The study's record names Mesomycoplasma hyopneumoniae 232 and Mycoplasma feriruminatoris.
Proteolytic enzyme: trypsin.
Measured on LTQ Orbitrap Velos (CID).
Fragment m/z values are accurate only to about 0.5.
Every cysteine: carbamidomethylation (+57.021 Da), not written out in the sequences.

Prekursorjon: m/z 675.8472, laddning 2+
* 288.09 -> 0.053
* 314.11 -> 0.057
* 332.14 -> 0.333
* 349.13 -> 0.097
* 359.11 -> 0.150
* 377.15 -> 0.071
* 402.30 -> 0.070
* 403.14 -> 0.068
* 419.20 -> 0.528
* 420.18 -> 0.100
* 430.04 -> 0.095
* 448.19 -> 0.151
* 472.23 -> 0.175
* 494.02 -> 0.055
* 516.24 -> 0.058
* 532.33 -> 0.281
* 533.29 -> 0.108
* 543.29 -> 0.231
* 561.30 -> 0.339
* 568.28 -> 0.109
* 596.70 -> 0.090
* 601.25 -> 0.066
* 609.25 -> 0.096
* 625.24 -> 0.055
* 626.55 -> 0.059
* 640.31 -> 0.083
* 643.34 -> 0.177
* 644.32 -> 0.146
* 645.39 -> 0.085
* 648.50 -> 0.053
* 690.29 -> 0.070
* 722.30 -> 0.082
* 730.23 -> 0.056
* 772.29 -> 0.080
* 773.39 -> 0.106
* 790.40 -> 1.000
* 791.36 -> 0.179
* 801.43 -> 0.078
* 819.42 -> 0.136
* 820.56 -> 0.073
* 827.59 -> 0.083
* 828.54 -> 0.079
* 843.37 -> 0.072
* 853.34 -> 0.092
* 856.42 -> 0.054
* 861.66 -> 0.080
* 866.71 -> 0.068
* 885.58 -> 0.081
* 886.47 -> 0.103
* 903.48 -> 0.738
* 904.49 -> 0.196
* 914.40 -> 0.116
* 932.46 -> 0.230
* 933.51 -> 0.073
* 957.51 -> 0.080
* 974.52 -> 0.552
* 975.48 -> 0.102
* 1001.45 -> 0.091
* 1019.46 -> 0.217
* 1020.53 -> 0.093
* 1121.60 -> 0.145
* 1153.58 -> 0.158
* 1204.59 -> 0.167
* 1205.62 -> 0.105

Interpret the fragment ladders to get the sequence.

The precursor, m/z 675.8472 with charge state 2+, has neutral mass 1349.680 Da.

y ions: C-terminus first, starting mass water plus a proton (19.018):
y? 332.14: +313.12 = a gap (residues unknown)
y? 419.20: +87.06 = S
y? 532.33: +113.13 = L/I
y? 790.40: +258.07 = tentatively E + E
y? 903.48: +113.08 = L/I
y? 974.52: +71.04 = A
y? 1121.60: +147.08 = F
The last y ion falls 229.09 short of MH+, which corresponds to a gap that may be D + N, or K/Q + T (this step gives no order)

Starting from a proton (1.007), the b series reads from the N-terminus:
b? 377.15: +376.14 = a gap (residues unknown)
b? 448.19: +71.04 = A
b? 561.30: +113.11 = L/I
b? 690.29: +128.99 = E
b? 819.42: +129.13 = E
b? 932.46: +113.04 = L/I
b? 1019.46: +87.00 = S
b? 1204.59: +185.13 = a gap that may be A + N, or G + K/Q (this step gives no order)
Gap between the last b ion and the whole peptide (MH+, less water): 128.09 = K/Q

So far the sequence reads [229.09]FALEELS[185.13](K/Q), with masses in place of the unread parts. Any L could be I.

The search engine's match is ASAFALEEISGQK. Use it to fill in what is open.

ASA accounts for the 229.09 gap (calc. 229.106).
GQ accounts for the 185.13 gap (calc. 185.080).
Total: 1349.683 Da calculated, 1349.680 Da from the precursor.

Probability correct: 99%
Peak labels: 790.40 y7, 903.48 y8, 974.52 y9, 419.20 y4, 561.30 b6, 332.14 y3, 532.33 y5, 543.29 b6-H2O, 932.46 b9, 1019.46 b10, 904.49 y8 isotope, 791.36 y7 isotope, 643.34 y6-H2O, 1204.59 b12, 448.19 b5, 359.11 b4-H2O, 1121.60 y10, 819.42 b8, 914.40 b9-H2O, 533.29 y5 isotope, 773.39 y7-NH3, 1205.62 b12 isotope, 886.47 y8-NH3, 975.48 y9 isotope, 349.13 a4, 1020.53 b10 isotope, 1001.45 b10-H2O, 640.31 y12^2+, 772.29 y7-H2O, 957.51 y9-NH3, 801.43 b8-H2O, 820.56 b8 isotope, 933.51 b9 isotope, 377.15 b4, 402.30 y4-NH3, 690.29 b7, 314.11 y3-H2O